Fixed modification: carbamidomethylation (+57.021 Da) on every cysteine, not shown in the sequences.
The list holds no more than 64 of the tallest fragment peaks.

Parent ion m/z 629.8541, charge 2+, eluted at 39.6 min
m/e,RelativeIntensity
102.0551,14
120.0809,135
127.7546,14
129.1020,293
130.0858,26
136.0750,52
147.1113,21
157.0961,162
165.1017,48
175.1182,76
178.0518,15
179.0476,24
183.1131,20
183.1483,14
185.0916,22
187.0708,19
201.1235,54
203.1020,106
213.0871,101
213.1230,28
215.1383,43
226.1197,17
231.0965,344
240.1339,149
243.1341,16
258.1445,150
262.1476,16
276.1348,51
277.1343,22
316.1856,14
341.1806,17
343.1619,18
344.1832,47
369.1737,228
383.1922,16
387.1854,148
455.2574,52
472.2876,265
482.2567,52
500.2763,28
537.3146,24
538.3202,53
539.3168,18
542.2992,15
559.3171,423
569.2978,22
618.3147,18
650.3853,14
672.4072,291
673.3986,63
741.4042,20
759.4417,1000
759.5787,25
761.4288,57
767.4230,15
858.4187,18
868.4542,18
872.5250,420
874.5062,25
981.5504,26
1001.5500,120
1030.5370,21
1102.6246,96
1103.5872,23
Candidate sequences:
  GVTEISLSPLSR (confidence 99%)
Calculated mass: 1257.6929 Da | Matched intensity: 83% | Backbone bonds with an ion: 9 of 11 | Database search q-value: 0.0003 | Order not fixed by the main ion series: G1-V2, P9-L10
Labelled peaks:
immonium E	102.0551
a2	129.1020
b2	157.0961
y1	175.1182
internal VT-H2O	183.1131
internal SP	185.0916
internal VT	201.1235
internal TE-CO	203.1020
internal TE-H2O	213.0871
internal EI-CO	215.1383
internal TE	231.0965
b3-H2O	240.1339
internal EI	243.1341
b3	258.1445
y2	262.1476
internal TEI	344.1832
b4-H2O	369.1737
b4	387.1854
y4-NH3	455.2574
y4	472.2876
b5-H2O	482.2567
b5	500.2763
y5-NH3	542.2992
y5	559.3171
b6-H2O	569.2978
y6	672.4072
y7	759.4417
y8	872.5250
y9	1001.5500
y10	1102.6246

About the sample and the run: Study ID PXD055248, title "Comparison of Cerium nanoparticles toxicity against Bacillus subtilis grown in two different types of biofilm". Sample source (organism): Bacillus subtilis. Protein cleavage by trypsin. Acquired on Q Exactive.